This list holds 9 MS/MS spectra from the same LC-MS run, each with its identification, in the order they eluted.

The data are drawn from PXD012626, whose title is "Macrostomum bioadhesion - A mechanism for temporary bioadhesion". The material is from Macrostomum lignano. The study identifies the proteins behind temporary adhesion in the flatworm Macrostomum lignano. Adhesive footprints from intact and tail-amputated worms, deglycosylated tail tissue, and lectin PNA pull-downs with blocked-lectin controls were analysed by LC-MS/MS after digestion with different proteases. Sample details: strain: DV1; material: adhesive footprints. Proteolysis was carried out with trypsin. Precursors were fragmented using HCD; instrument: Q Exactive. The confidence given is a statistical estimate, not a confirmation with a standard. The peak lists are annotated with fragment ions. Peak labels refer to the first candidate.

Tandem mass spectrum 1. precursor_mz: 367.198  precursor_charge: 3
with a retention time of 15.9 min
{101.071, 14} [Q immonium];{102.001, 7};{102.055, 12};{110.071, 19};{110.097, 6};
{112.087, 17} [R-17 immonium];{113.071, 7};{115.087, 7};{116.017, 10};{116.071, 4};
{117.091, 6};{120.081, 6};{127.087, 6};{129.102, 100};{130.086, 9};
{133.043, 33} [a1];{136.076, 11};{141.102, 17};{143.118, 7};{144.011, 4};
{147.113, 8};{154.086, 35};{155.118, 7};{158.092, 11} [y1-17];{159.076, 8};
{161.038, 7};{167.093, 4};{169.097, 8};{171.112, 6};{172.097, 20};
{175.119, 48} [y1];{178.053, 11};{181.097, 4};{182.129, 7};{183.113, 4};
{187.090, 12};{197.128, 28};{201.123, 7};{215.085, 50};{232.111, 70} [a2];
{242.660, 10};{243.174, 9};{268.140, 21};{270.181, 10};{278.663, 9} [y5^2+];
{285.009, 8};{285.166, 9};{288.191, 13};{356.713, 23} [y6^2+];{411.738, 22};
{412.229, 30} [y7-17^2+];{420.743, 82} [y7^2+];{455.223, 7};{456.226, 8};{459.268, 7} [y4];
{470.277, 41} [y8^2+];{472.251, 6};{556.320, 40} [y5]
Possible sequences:
#1 C(+57.02)VQRPGQVR | high, 99%

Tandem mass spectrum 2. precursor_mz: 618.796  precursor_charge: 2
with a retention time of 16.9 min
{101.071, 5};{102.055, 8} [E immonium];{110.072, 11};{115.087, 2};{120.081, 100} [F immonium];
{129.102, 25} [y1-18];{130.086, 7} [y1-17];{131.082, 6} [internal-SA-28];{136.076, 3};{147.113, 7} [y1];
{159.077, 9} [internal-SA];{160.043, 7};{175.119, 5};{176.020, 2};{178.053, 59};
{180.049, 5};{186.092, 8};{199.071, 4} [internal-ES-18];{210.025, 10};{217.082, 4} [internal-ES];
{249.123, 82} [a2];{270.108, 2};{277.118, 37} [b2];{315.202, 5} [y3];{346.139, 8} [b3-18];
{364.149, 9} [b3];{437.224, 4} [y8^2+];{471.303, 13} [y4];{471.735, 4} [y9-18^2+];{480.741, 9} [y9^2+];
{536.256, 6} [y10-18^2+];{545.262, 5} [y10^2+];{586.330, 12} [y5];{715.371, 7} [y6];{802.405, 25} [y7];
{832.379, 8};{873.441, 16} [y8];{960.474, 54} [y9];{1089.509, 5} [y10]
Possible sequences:
#1 FESASEDRPAK | high, 99%

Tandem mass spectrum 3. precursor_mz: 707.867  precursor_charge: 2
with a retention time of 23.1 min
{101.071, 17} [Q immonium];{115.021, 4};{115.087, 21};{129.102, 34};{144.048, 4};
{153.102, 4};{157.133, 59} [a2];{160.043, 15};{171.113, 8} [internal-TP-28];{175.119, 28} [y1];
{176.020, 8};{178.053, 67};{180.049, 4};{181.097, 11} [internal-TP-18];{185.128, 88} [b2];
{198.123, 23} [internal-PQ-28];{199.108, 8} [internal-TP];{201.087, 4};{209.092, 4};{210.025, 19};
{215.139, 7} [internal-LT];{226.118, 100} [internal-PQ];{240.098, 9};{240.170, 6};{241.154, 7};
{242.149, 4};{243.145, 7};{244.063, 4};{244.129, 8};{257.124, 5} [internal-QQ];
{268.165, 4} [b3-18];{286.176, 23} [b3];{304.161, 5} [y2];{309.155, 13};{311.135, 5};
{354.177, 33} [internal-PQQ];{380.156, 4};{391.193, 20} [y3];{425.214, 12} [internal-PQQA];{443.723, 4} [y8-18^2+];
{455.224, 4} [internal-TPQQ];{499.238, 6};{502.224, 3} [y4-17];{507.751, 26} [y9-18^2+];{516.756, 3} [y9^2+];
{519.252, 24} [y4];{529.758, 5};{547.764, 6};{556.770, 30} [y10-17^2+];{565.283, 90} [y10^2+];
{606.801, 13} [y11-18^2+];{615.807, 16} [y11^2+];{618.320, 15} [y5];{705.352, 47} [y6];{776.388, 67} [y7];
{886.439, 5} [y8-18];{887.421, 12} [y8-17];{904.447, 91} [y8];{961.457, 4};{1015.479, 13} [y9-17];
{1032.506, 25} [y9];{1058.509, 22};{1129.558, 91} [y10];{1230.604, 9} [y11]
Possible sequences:
#1 ALTPQQASVQSER | high, 99%

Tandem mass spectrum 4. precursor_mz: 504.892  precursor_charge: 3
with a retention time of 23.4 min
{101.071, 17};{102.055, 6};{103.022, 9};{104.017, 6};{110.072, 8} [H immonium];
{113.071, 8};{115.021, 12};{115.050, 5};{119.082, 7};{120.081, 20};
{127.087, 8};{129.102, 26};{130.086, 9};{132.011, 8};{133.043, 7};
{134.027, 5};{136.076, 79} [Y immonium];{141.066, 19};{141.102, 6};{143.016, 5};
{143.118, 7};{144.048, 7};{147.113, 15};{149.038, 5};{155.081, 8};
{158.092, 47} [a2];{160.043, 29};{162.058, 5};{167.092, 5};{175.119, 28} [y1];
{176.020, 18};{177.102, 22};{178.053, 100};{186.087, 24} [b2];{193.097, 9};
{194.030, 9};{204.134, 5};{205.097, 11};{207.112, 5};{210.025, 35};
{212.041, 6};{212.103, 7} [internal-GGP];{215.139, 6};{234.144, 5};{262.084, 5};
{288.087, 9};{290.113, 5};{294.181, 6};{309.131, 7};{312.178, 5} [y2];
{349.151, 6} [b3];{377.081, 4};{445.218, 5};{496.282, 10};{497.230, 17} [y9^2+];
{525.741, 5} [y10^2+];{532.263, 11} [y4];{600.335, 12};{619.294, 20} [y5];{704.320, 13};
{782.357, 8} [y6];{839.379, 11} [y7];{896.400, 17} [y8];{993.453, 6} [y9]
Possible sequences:
#1 NAYGGGPGGYSGYHR | high, 99%

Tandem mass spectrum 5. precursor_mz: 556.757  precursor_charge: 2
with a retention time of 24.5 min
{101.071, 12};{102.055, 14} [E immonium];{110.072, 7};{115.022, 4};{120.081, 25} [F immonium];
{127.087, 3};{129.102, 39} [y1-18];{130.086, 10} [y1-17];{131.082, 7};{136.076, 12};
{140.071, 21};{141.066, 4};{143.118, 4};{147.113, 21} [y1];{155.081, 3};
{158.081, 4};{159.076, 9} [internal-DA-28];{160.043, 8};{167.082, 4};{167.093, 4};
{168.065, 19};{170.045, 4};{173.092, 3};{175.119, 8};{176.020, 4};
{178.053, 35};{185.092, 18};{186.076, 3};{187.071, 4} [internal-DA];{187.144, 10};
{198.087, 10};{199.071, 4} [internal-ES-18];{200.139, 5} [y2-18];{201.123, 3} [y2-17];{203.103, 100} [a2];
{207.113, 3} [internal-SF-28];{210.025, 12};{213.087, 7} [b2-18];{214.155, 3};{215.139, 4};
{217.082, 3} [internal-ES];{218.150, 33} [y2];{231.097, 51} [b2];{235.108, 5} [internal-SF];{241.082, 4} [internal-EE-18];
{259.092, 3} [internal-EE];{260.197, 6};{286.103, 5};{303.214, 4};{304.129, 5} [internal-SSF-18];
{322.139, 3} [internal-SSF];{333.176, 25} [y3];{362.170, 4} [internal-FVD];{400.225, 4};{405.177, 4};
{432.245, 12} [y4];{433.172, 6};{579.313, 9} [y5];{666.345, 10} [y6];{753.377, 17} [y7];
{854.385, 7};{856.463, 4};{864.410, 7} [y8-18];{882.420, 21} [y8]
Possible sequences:
#1 TEESSFVDAK | high, 99%

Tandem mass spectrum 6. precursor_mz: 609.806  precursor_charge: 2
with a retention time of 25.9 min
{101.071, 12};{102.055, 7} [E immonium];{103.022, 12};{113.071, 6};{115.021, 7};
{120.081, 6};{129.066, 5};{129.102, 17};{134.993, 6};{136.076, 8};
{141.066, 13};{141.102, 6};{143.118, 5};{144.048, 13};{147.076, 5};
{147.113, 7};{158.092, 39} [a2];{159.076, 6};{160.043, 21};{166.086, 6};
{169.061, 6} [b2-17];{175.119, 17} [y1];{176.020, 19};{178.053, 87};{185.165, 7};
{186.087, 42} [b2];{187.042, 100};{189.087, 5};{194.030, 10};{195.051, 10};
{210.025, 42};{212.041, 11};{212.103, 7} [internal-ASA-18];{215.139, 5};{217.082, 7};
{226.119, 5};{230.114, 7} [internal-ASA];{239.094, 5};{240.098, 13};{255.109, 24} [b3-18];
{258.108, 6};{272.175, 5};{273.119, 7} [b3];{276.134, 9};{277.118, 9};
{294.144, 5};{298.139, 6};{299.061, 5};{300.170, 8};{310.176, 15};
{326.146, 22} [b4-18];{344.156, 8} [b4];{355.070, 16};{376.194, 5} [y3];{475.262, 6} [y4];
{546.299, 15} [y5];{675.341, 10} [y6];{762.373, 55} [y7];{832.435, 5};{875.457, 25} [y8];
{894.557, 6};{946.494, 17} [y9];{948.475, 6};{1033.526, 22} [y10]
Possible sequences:
#1 NASAISEAVNSR | high, 99%

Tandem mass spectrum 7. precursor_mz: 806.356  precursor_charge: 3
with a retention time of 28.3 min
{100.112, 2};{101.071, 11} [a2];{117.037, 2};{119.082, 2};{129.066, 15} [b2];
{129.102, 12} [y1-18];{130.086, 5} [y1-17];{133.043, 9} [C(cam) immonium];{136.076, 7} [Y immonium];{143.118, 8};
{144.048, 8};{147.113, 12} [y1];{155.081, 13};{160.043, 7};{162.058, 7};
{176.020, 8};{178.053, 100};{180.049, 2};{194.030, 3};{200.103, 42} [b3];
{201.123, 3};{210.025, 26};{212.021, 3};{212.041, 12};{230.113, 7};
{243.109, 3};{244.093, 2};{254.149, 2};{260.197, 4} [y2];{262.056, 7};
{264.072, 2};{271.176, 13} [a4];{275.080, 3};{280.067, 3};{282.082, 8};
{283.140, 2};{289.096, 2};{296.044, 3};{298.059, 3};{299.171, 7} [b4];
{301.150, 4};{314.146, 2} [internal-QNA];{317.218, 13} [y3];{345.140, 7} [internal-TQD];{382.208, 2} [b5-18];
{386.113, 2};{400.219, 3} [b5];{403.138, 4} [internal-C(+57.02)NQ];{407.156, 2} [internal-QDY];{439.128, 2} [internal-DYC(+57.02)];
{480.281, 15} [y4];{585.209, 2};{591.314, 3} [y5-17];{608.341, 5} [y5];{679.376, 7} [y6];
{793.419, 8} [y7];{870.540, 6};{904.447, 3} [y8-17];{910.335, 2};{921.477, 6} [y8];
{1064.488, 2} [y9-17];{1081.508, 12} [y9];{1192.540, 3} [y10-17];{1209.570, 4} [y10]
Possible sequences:
#1 GAAVTQDYC(+57.02)NQQC(+57.02)QNAQYGLK | high, 99%

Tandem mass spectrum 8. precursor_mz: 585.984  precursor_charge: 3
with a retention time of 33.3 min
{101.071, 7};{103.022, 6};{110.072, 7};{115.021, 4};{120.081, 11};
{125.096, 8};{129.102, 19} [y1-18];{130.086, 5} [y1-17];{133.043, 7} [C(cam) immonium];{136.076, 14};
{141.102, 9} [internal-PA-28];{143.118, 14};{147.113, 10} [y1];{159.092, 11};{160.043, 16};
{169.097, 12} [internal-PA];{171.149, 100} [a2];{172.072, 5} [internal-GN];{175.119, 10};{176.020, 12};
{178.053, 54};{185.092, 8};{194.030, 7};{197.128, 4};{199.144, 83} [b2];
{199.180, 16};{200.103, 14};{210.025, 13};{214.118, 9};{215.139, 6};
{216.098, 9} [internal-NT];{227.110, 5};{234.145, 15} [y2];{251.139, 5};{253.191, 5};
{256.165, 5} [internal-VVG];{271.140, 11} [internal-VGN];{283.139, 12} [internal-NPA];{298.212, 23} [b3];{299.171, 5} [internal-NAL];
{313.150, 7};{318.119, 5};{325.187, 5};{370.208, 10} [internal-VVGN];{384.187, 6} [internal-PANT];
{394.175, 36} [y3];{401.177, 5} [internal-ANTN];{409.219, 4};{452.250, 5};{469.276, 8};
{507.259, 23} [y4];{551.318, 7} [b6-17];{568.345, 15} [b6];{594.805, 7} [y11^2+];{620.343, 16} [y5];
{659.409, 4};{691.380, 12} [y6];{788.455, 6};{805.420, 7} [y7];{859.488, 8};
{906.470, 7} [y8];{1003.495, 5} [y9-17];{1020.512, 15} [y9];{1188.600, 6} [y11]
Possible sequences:
#1 VVVVGNPANTNALIC(+57.02)SK | high, 99%

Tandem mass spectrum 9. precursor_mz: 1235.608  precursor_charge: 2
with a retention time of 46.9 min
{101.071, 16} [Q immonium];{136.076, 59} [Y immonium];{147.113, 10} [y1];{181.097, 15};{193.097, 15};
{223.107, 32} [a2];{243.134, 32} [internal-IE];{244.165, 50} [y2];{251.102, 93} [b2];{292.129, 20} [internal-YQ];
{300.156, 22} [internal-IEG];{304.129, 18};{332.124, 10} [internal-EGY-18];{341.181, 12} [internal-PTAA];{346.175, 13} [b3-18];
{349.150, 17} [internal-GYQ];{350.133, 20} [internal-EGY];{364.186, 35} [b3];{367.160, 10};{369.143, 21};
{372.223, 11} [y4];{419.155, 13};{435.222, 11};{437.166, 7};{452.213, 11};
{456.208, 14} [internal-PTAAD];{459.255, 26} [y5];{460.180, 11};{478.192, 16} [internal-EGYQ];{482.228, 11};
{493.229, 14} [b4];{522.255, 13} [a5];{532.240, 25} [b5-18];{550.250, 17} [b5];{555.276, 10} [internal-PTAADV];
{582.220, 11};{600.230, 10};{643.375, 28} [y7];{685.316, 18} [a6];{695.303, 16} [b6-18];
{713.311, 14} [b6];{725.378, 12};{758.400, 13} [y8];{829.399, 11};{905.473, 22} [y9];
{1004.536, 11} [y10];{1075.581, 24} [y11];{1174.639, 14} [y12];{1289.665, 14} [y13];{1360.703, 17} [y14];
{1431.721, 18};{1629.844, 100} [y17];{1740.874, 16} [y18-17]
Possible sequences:
#1 SYIEGYQPTAADVAVFDALSGAPK | high, 99%